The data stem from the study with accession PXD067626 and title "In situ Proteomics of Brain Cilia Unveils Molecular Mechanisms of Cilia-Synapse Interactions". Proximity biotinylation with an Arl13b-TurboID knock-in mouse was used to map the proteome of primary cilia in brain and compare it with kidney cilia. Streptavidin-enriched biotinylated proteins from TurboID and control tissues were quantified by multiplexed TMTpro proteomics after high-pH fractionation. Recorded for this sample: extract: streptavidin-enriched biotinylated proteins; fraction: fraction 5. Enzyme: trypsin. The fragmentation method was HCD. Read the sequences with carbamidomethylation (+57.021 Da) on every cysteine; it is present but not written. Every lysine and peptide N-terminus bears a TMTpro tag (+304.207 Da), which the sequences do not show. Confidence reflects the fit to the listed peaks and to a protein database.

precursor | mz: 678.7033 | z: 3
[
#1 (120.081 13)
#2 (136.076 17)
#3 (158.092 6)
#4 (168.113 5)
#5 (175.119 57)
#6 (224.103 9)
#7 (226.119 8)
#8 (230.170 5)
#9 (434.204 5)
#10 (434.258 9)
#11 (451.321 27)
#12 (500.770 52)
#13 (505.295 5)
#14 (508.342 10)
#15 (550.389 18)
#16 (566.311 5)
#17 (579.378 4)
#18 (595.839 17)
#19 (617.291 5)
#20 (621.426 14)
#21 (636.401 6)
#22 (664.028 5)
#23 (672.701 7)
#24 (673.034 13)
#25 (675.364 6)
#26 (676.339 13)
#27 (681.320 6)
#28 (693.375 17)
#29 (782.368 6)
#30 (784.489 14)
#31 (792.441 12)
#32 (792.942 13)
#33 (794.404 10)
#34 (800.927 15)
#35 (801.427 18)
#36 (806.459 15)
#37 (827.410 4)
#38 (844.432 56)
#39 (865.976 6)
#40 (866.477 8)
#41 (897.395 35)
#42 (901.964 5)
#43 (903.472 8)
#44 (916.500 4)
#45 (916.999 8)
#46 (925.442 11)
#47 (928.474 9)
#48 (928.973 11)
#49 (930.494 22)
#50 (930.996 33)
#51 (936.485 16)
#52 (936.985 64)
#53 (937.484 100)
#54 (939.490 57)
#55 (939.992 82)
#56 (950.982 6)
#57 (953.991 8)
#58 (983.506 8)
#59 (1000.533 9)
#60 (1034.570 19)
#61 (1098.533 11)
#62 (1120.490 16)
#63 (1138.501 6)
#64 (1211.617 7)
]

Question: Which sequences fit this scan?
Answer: EASTLIDRPAPQFER (0.99)

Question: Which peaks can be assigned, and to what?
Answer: 120.081 Imm-F, 158.092 y1-NH3, 175.119 y1, 226.119 y3++, 434.204 y3-NH3, 434.258 b1, 500.770 y8++, 505.295 b2, 595.839 b8++, 672.701 prec-H2O+++, 673.034 prec-NH3+++, 675.364 b4-H2O, 676.339 y5, 693.375 b4, 792.441 b12++, 792.942 b12++ M+1, 800.927 y14++, 801.427 y14++ M+1, 806.459 b5, 827.410 y7-NH3, 844.432 y7, 865.976 b13++, 866.477 b13++ M+1, 930.494 b14++, 930.996 b14++ M+1, 983.506 y8-NH3, 1000.533 y8, 1034.570 b7, 1098.533 y9-NH3, 1211.617 y10-NH3

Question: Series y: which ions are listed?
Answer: y1, y3, y5, y7, y8 and y14.

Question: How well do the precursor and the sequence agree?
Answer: Error in ppm: +0.7 (calculated m/z 678.7028).

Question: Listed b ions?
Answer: b1, b2, b4, b5, b7, b8, b12, b13 and b14.